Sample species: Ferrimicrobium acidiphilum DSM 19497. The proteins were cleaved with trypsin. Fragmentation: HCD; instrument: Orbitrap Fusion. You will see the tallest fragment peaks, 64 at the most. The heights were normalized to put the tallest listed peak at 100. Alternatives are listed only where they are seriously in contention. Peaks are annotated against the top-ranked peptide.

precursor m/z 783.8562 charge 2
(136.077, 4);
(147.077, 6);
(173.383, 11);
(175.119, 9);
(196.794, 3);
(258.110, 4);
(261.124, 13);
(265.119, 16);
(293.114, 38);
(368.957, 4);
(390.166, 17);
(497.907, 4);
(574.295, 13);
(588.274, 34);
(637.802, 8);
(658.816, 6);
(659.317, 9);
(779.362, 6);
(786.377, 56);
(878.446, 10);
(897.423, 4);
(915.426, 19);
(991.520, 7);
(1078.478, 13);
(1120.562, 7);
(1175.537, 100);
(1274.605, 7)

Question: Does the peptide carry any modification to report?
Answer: Negative.

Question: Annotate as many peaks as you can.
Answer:
136.077 → imm. Y
175.119 → y1
261.124 → internal-PY
265.119 → a2
293.114 → b2
390.166 → internal-PYE
574.295 → y6
588.274 → y11^2
637.802 → y12^2
786.377 → y8
915.426 → y9
1078.478 → y10
1175.537 → y11
1274.605 → y12

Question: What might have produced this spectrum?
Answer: {"YEVPYEPDAGVGDR": "99%"}

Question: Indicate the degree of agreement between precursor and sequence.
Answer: With a calculated m/z of 783.8572, the error comes to -1.2 ppm.